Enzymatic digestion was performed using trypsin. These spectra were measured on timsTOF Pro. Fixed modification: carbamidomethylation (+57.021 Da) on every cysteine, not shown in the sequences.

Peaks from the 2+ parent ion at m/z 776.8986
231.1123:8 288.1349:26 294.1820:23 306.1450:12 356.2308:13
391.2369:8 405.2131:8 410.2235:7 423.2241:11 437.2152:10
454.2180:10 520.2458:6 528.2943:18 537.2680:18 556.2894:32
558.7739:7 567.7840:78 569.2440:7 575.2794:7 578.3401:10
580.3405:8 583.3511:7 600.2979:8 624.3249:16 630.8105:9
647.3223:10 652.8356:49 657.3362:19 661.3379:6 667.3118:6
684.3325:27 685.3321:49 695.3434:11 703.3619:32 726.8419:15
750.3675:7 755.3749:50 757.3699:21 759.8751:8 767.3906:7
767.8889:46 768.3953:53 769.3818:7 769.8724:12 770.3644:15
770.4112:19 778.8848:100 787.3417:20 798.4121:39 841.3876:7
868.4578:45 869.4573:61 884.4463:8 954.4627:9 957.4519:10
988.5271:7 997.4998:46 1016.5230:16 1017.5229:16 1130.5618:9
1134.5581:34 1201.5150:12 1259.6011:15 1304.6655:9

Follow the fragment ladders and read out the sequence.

From precursor m/z 776.8986 and charge 2+, the neutral mass comes to 1551.783 Da.

Starting from water plus a proton (19.018), the y series reads from the C-terminus:
y2 294.1820: +275.1642 = a mass that would fit F + K
y3 423.2241: +129.0421 = E
y4 537.2680: +114.0439 = N
y5 684.3325: +147.0645 = F
y6 755.3749: +71.0424 = A
y7 868.4578: +113.0829 = L/I
y8 997.4998: +129.0420 = E
y9 1134.5581: +137.0583 = H
y11 1304.6655: +170.1074 = a mass that would fit A + V, or G + L/I
From the last y ion to the whole peptide (MH+): 248.12 = a mass that would fit F + T

The b-ion series, read from the N-terminus, with a start of 1.007 (one proton):
b? 306.1450: +305.1377 = a gap of unknown composition
b? 556.2894: +250.1444 = a mass that would fit H + L/I
b? 685.3321: +129.0427 = E
b? 798.4121: +113.0800 = L/I
b? 869.4573: +71.0452 = A
b? 1016.5230: +147.0657 = F
b? 1130.5618: +114.0388 = N
b? 1259.6011: +129.0393 = E
Step from the final b ion to the whole peptide (MH+ - H2O): 275.18 = a mass that would fit F + K

Between the cleavages of b 306.1450 and y 1304.6655, by the precursor mass: 57.01 = G
Between the cleavages of b 306.1450 and y 1134.5581, by the precursor mass: 113.09 = L/I

Reading, N- to C-terminus: (248.12 Da)GLHELAFNE(275.1642 Da) (unresolved stretches are given as masses). Any L could be I.

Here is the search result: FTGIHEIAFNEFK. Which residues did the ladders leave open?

FT weighs 248.116, for the gap of 248.12.
FK weighs 275.163, for the gap of 275.1642.
Its calculated mass is 1551.772 Da, and the precursor gives 1551.783.

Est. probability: 99%
Fragment annotation: 231.1123 b2-H2O+, 288.1349 b3-H2O+, 294.1820 y2+, 306.1450 b3+, 405.2131 y3-H2O+, 423.2241 y3+, 437.2152 internal GIHE, 520.2458 y4-NH3+, 528.2943 a5+, 537.2680 y4+, 556.2894 b5+, 558.7739 y9-H2O++, 567.7840 y9++, 624.3249 y10++, 652.8356 y11++, 657.3362 a6+, 684.3325 y5+, 685.3321 b6+, 703.3619 y12++, 755.3749 y6+, 767.8889 p-H2O++, 768.3953 p-H2O++ 13C, 798.4121 b7+, 868.4578 y7+, 869.4573 b8+, 988.5271 a9+, 997.4998 y8+, 1016.5230 b9+, 1017.5229 b9+ 13C, 1130.5618 b10+, 1134.5581 y9+, 1259.6011 b11+, 1304.6655 y11+